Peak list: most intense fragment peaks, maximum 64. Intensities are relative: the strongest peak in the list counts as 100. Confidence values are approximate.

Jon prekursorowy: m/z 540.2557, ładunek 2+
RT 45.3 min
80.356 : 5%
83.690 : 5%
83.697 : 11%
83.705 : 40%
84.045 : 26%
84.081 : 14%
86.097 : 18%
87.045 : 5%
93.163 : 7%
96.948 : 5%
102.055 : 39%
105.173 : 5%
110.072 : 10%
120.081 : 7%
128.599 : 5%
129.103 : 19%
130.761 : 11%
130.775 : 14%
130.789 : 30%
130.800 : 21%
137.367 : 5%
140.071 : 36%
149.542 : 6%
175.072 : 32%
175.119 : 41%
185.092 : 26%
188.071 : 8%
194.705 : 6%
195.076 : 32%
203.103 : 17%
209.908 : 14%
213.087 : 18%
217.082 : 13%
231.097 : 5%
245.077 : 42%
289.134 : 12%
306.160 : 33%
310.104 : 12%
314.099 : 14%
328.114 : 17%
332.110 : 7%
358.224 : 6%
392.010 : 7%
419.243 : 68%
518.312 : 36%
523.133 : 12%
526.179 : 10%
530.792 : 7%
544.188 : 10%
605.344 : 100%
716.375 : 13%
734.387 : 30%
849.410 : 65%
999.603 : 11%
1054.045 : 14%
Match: ETDESVLMR (firm)
Chemical formula: C43H74N12O18S; Theoretical neutral mass: 1078.4965 Da; Mass error: +0.3 ppm; Matched intensity: 58%; Bond coverage: 7 of 8; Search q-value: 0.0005; Protein match: Histone RNA hairpin-binding protein (SLBP, Q14493); Taxon: Homo sapiens; Neutral mass: 1078.497 Da; Order taken from the database: E1-T2
Interpreted peaks:
175.119  y(1)
306.160  y(2)
419.243  y(3)
518.312  y(4)
605.344  y(5)
734.387  y(6)
849.410  y(7)
231.097  b(2)
289.134  y(2)-NH3
716.375  y(6)-H2O
213.087  b(2)-H2O
328.114  b(3)-H2O
544.188  b(5)-H2O
102.055  a(1)
203.103  a(2)
217.082  internal TD
245.077  internal DE
314.099  internal DES-H2O
332.110  internal DES
84.045  imm E-H2O
86.097  imm L/I

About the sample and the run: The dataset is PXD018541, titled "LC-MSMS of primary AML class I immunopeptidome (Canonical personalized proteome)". Origin (species): Homo sapiens. The study sought tumor-specific antigens for an anti-leukemia vaccine by deep profiling of MHC class I-presented peptides from primary acute myeloid leukemia samples of 19 patients. Immunopeptidomes were searched against personalized canonical proteomes derived from each patient's RNA sequencing. One patient sample was expanded as a xenograft tumor in immunodeficient mice. Conditions of this sample: material: leukemic blasts; clinical group: acute myeloid leukemia; extract: MHC class I peptides. There was no protease digestion in this experiment. Source instrument: Q Exactive HF.